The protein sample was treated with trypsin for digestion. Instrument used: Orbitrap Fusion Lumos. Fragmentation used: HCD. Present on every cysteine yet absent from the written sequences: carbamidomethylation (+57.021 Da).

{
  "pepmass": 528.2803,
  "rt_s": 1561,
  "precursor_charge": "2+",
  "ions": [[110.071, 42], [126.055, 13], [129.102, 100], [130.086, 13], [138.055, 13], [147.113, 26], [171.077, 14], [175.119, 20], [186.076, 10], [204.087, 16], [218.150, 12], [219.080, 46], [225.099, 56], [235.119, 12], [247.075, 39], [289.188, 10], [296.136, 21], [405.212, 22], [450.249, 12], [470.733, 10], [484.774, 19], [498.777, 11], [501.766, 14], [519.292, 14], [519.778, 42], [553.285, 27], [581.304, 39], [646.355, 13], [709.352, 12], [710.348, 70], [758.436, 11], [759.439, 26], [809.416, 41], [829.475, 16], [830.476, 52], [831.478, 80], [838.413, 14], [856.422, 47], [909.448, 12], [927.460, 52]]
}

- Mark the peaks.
  y1-H2O+: 129.102
y1-NH3+: 130.086
y1+: 147.113
y2+: 218.150
y3+: 289.188
y6+: 709.352
b7+: 838.413
y7+: 856.422
b8+: 909.448
y8+: 927.460

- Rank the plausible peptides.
  KAFQEYAAK
ID confidence: very strong, 99%